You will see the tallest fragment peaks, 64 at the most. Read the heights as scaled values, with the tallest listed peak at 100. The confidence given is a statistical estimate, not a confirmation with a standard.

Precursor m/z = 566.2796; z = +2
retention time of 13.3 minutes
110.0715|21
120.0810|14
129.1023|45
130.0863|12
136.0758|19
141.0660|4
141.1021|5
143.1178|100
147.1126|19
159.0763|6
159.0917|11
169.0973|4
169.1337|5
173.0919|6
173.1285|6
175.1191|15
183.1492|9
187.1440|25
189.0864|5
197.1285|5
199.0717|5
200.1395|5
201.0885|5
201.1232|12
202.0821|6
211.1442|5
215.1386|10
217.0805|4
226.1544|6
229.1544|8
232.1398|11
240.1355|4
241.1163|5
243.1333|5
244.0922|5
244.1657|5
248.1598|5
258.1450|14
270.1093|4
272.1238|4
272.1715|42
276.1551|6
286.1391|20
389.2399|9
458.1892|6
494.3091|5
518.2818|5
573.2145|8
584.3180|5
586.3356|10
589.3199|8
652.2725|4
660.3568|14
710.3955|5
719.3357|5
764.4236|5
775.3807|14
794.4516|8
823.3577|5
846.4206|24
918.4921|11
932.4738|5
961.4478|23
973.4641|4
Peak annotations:
* 129.10 = y1-H2O+
* 130.09 = y1-NH3+
* 143.12 = a1+
* 147.11 = y1+
* 258.15 = a2+
* 272.12 = internal AAE
* 276.16 = y2+
* 286.14 = b2+
* 389.24 = y3+
* 518.28 = y4+
* 589.32 = y5+
* 660.36 = y6+
* 775.38 = y7+
* 846.42 = y8+
* 961.45 = y9+
Assignment: [Carbamidomethyl]-LDADAAEIEK
Confidence in the match: strong, 85%
PTMs: carbamidomethylation on the N-terminus; Elemental formula: C47H78N12O20; Theoretical neutral mass: 1130.5455 Da; Mass error: -0.8 ppm; Intensity explained: 44%; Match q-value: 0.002; Protein: Isocitrate lyase (ICL1, P28240); Protein positions: 19-28; Protein's organism: Saccharomyces cerevisiae; Neutral mass: 1130.545 Da

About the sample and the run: organism=Saccharomyces cerevisiae. The proteins were cleaved with trypsin. The instrument was Q Exactive HF, and the fragmentation method was HCD.